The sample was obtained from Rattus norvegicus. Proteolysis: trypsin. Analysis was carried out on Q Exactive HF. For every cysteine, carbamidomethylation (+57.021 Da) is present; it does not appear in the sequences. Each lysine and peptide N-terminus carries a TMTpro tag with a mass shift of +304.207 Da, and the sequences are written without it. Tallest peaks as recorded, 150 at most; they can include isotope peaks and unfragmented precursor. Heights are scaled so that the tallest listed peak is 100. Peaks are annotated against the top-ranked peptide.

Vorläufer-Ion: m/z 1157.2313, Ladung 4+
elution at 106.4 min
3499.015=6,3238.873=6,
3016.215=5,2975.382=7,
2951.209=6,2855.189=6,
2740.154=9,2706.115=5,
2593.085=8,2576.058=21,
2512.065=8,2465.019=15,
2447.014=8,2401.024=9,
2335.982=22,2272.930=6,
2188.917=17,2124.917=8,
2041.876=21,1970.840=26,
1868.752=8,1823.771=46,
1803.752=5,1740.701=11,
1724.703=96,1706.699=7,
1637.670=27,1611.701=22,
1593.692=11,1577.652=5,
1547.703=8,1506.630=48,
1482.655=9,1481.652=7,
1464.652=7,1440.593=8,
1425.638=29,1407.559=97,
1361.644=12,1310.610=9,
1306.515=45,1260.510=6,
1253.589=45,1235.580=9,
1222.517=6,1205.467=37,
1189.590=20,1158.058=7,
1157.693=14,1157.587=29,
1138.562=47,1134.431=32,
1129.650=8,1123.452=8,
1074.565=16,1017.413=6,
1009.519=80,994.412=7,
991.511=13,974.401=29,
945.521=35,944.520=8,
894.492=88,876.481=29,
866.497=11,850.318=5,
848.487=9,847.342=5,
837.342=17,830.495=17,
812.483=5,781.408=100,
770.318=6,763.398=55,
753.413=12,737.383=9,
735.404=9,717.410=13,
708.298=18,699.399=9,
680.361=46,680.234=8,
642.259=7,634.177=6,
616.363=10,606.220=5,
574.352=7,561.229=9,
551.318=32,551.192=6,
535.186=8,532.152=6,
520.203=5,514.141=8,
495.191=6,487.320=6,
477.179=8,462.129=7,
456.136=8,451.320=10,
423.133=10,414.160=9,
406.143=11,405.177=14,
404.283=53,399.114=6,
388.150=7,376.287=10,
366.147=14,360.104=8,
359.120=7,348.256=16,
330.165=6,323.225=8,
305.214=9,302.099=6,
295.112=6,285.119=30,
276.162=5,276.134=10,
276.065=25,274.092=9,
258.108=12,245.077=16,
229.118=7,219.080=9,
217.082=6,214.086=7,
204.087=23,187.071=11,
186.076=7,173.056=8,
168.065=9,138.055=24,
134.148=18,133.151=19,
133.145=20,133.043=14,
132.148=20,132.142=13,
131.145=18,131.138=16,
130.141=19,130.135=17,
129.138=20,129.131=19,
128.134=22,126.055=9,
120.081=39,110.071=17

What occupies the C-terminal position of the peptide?
Glutamate (E).

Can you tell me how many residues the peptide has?
It has 36 residues.

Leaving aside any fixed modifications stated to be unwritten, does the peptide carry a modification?
Yes. Modification(s): oxidation on M2 and oxidation on M19.

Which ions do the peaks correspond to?
y(2) = 285.12, y(3) = 414.16, y(4) = 561.23, y(5) = 708.30, y(6) = 837.34, y(7) = 974.40, y(8) = 1134.43, y(9) = 1205.47, y(10) = 1306.52, y(11) = 1407.56, y(12) = 1506.63, y(13) = 1637.67, y(14) = 1724.70, y(15) = 1823.77, y(16) = 1970.84, y(17) = 2041.88, y(18) = 2188.92, y(19) = 2335.98, y(20) = 2465.02, y(21) = 2593.09, y(22) = 2740.15, y(23) = 2855.19, b(1) = 404.28, b(2) = 551.32, b(3) = 680.36, b(4) = 781.41, b(5) = 894.49, b(6) = 1009.52, b(7) = 1138.56, b(8) = 1253.59, b(9) = 1310.61, b(10) = 1425.64, b(11) = 1482.66, b(12) = 1611.70, y(14)-H2O = 1706.70, y(18)-CH4SO = 2124.92, y(20)-CH4SO = 2401.02, y(20)-H2O = 2447.01, y(21)-NH3 = 2576.06, y(24)-CH4SO = 2951.21, b(2)-CH4SO = 487.32, b(3)-CH4SO = 616.36, b(4)-CH4SO = 717.41, b(4)-H2O = 763.40, b(5)-CH4SO = 830.50, b(5)-H2O = 876.48, b(6)-CH4SO = 945.52, b(6)-H2O = 991.51, b(7)-CH4SO = 1074.57, b(8)-CH4SO = 1189.59, b(8)-H2O = 1235.58, b(10)-CH4SO = 1361.64, b(11)-H2O = 1464.65, b(12)-CH4SO = 1547.70, b(12)-H2O = 1593.69, b(14)-H2O = 1868.75, b(17)-H2O = 2272.93, a(1) = 376.29, a(4) = 753.41, a(5) = 866.50, internal-DG = 173.06, internal-GE = 187.07, internal-DE-CO = 217.08, internal-M(+15.99)A = 219.08, internal-LD = 229.12, internal-DE = 245.08, internal-QE = 258.11, internal-CD = 276.07, internal-FQ = 276.13, internal-FM(+15.99) = 295.11, internal-EDG = 302.10, internal-TLD = 330.17, internal-GDGE = 359.12, internal-DED = 360.10, internal-FM(+15.99)A = 366.15, internal-FQE = 405.18, internal-CDF = 423.13, internal-DGEC = 462.13, internal-EFM(+15.99)A = 495.19, internal-DFQE = 520.20, internal-CDFQ = 551.19, imm H = 110.07, imm F = 120.08, imm C(cam) = 133.04, tag ion = 305.21, reporter = 128.13, reporter = 129.13, reporter = 129.14, reporter = 130.14, reporter = 130.14, reporter = 131.14, reporter = 131.15, reporter = 132.14, reporter = 132.15, reporter = 133.15, reporter = 133.15, reporter = 134.15

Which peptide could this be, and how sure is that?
{"VM(+15.99)ETLDEDGDGECDFQEFM(+15.99)AFVSMVTTACHEFFEHE": 0.99}

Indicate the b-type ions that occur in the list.
b1, b2, b3, b4, b5, b6, b7, b8, b9, b10, b11 and b12.

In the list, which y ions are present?
y2, y3, y4, y5, y6, y7, y8, y9, y10, y11, y12, y13, y14, y15, y16, y17, y18, y19, y20, y21, y22 and y23.

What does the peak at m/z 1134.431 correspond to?
The signal at m/z 1134.431 corresponds to y(8), namely the last 8 residues (CHEFFEHE), charge 1+.

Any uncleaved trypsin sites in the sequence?
There are none.